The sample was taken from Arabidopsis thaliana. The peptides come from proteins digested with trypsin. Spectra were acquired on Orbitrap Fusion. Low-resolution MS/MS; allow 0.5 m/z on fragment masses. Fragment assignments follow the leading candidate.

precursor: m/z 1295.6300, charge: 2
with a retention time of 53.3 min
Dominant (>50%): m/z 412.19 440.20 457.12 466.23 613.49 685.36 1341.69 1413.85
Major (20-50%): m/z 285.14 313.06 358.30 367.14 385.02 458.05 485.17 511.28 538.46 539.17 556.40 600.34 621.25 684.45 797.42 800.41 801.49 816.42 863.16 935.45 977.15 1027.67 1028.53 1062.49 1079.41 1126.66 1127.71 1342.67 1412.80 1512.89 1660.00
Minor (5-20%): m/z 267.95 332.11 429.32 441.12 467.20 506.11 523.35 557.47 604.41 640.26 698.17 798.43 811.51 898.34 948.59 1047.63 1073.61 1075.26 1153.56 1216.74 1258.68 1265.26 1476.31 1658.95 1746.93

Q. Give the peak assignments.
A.
- 466.23: y4+
- 613.49: y5+
- 684.45: y6+
- 797.42: y7+
- 1027.67: y9+
- 1126.66: y10+
- 1341.69: y12+
- 1412.80: y13+
- 1658.95: y15+
- 358.30: b4+
- 457.12: b5+
- 556.40: b6+
- 685.36: b7+
- 1079.41: b10+
- 440.20: b5-NH3+
- 538.46: b6-H2O+
- 539.17: b6-NH3+
- 1062.49: b10-NH3+
- 429.32: a5+
- 441.12: b5-NH3+ isotope
- 458.05: b5+ isotope
- 467.20: y4+ isotope
- 798.43: y7+ isotope
- 1342.67: y12+ isotope
- 1660.00: y15+ isotope

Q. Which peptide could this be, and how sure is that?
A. GDANVVEC[+57.0215]SFVASQVTELAFFATK 99%